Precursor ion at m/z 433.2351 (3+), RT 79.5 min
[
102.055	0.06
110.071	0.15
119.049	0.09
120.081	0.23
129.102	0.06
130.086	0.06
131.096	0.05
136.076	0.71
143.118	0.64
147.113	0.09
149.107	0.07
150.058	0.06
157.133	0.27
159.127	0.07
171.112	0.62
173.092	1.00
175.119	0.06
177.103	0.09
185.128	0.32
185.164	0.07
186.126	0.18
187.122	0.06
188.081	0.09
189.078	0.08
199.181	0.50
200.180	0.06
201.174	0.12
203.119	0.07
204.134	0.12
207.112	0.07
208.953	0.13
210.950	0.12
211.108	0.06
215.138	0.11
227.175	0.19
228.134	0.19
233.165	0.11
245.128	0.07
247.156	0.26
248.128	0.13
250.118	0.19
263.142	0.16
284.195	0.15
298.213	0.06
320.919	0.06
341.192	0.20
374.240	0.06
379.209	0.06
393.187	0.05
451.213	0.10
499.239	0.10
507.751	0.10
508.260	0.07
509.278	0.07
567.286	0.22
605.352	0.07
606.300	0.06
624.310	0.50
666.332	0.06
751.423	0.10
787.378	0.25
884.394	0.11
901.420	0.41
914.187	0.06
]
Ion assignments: immonium E = 102.055 | immonium H = 110.071 | y1-H2O = 129.102 | y1-NH3 = 130.086 | immonium Y = 136.076 | a2 = 143.118 | y1 = 147.113 | int AL-CO = 157.133 | b2 = 171.112 | int AL = 185.128 | int LI-CO = 199.181 | y2 = 204.134 | int LI = 227.175 | int IN = 228.134 | b3 = 284.195 | int ALI = 298.213 | y3 = 341.192 | y8^2 = 451.213 | y9-NH3^2 = 499.239 | y9^2 = 507.751 | y5 = 567.286 | y6-H2O = 606.300 | y6 = 624.310 | y7 = 787.378 | y8-NH3 = 884.394 | y8 = 901.420
Plausible peptides:
- VALINYGPEHGK - 99%
Calculated mass: 1296.6826 Da
Precursor error: +0.6 ppm
Matched intensity: 58%
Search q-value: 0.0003
Protein match: Large ribosomal subunit protein eL14 domain-containing protein (LOC112273672, A0A7I3ZE60)
Position in protein: 67-78
Organism: Physcomitrium patens
Precursor neutral mass: 1296.683 Da

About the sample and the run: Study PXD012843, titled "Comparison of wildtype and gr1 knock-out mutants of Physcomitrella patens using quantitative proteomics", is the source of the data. The sample is from Physcomitrium patens. Conditions of this sample: material: protonema; treatment: high light; time: 1 h; mixed genotypes: wild type background (plastid roGFP2 sensor line) and gr1 knockout. Protease used: trypsin. These are HCD spectra acquired on Q Exactive.